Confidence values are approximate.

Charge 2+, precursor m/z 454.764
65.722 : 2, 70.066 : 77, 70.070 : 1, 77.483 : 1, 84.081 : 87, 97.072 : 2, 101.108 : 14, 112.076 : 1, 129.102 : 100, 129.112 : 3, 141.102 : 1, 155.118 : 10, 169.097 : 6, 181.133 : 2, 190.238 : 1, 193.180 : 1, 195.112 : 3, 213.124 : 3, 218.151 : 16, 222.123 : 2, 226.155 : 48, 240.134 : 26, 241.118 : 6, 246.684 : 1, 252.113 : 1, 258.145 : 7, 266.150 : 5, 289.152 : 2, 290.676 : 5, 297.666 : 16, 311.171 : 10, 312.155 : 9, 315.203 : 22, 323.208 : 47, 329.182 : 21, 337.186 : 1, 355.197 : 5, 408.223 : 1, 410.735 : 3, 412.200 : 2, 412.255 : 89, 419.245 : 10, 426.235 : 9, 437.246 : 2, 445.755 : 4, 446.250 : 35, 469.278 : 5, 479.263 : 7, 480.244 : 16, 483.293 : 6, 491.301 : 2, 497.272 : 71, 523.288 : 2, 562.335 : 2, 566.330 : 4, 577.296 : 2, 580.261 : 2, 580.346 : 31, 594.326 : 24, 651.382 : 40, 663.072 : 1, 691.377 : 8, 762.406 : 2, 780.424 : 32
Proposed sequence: KEAPAPPKA - near certain
Molecular formula: C41H69N11O12
Intensity explained: 83%
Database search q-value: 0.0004
Protein match: Large ribosomal subunit protein uL23 (RPL23A, P62750)
Neutral mass: 907.513 Da
Identified fragments: imm(P) 70.066, imm(K-NH3) 84.081, a1 101.108, AP-CO internal 141.102, AP internal 169.097, PP internal 195.112, y2 218.151, PK internal 226.155, b2-H2O 240.134, b2-NH3 241.118, b2 258.145, PAP internal 266.150, b6-NH3++ 289.152, y6++ 290.676, b6++ 297.666, b3-H2O 311.171, b3-NH3 312.155, y3 315.203, PPK internal 323.208, b3 329.182, b7-H2O++ 337.186, b4-H2O 408.223, y4 412.255, b4 426.235, prec-H2O++ 445.755, prec-NH3++ 446.250, a5 469.278, b5-H2O 479.263, b5-NH3 480.244, y5 483.293, PAPPK internal 491.301, b5 497.272, a6 566.330, b6-NH3 577.296, y6 580.346, b6 594.326, y7 651.382, b7 691.377, y8 780.424

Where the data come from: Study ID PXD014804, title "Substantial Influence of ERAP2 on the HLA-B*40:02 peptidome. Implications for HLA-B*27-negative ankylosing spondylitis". organism=Homo sapiens. Recorded for this sample: strain: HMy2.C1R transfected with HLA-B*40:02; material: B lymphoblastoid cells; extract: HLA class I-bound peptides (W6/32 immunoaffinity, acid elution). No protease was used to prepare these peptides. Instrument: Q Exactive; fragmentation: HCD.